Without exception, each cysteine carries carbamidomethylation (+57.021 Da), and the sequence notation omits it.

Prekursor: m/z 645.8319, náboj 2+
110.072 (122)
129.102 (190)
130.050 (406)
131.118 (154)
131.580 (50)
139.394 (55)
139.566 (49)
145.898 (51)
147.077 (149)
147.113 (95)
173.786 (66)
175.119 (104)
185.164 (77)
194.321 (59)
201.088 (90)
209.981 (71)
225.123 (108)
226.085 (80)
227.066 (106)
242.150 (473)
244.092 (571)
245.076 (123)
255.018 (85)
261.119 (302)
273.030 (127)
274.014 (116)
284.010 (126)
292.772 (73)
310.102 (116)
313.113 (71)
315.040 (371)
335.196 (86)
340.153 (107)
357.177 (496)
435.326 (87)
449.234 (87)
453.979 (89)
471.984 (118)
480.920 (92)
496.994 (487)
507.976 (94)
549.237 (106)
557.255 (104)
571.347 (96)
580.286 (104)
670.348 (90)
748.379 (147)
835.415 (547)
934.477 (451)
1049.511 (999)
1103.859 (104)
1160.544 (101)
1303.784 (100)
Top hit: LQDVSGQLN(+0.98)STK (prob. 50%) / LQDVSGQ(+0.98)LNSTK (prob. 50%)
Observed mass: 1289.649 Da
What each peak is for the leading candidate: 147.11: y1 | 335.20: y3 | 748.38: y7 | 835.42: y8 | 934.48: y9 | 1049.51: y10 | 242.15: b2 | 357.18: b3 | 129.10: y1-H2O | 1160.54: y11-NH3 | 580.29: y11-H2O^2 | 225.12: b2-NH3 | 340.15: b3-NH3

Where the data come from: The sample under study is from Homo sapiens. Digestion protease: trypsin. Precursors were fragmented using HCD.